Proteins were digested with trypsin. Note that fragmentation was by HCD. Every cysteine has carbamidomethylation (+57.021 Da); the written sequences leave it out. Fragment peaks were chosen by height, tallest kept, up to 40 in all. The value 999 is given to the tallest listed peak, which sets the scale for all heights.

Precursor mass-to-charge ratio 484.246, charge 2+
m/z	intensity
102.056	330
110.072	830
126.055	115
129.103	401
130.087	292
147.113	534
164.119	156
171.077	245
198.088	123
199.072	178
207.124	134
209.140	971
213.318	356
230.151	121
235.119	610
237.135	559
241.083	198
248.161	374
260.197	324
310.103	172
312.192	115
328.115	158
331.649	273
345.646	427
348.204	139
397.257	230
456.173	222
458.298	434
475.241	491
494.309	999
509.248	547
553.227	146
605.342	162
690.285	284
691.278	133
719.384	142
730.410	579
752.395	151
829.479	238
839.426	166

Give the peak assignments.
y1 +K	147.113
y2 +I	260.197
y3 +H	397.257
y4 +P	494.309
y6 +EE	752.395
y7 +S	839.426
y1-H2O	129.103
y1-NH3	130.087
y5-H2O	605.342
b2-H2O	198.088
b2-NH3	199.072
b3-NH3	328.115
b4-H2O	456.173
b5-H2O	553.227
b6-H2O	690.285
b6-H2O^2	345.646
parent-H2O^2	475.241
int(PH-CO)	207.124
int(PH)	235.119
int(PHI)	348.204
imm. E	102.056
imm. H	110.072

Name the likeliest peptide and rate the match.
QSEEPHIK
Estimated confidence: confident, 99%

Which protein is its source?
Dedicator of cytokinesis protein 10 (DOCK10, Q96BY6, Homo sapiens), residues 474 to 481.